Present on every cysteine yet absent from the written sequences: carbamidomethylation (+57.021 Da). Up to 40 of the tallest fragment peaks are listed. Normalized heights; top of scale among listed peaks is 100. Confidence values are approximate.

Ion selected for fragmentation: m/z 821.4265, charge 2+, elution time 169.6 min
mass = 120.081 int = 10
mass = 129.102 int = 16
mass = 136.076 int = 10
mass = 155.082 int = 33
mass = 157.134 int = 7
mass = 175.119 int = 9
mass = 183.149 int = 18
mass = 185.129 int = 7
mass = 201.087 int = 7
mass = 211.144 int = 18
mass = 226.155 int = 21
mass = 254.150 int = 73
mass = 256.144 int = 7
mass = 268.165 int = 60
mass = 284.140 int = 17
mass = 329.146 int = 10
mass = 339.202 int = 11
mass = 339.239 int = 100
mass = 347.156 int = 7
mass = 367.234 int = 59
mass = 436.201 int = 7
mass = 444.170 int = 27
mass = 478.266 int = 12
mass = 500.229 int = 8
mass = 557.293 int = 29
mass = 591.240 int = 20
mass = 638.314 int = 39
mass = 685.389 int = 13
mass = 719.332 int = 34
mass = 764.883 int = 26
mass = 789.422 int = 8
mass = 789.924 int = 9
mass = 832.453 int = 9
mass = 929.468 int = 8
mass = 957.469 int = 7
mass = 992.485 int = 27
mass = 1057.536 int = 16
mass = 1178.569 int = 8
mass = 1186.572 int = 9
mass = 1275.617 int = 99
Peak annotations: 120.081 -> imm(F), 155.082 -> internal PG, 183.149 -> a2, 201.087 -> y2-H2O, 211.144 -> b2, 226.155 -> internal KP, 254.150 -> internal PGV, 256.144 -> internal PW-CO, 268.165 -> b3, 284.140 -> internal PW, 329.146 -> y3-H2O, 339.202 -> internal PLQ, 339.239 -> a4, 347.156 -> y3, 367.234 -> b4, 436.201 -> internal CFK, 444.170 -> internal PWC, 557.293 -> y5, 591.240 -> internal PWCF, 638.314 -> y10(2+), 685.389 -> y6, 719.332 -> internal PWCFK, 764.883 -> y13(2+), 832.453 -> y7, 929.468 -> a8, 957.469 -> b8, 992.485 -> y8, 1178.569 -> y9, 1275.617 -> y10
Peptide call: IPGVPWCFKPLQEA
Confidence: very high
Runners-up: none
Elemental formula: C78H116N18O19S; Calculated monoisotopic mass: 1640.8385 Da; Termini: one end was not made by the enzyme

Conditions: Conditions of this sample: organism: human gut microbiota; material: fecal microbes (stool). Protein cleavage by trypsin. The instrument in this experiment was Orbitrap Fusion; ions were fragmented by HCD.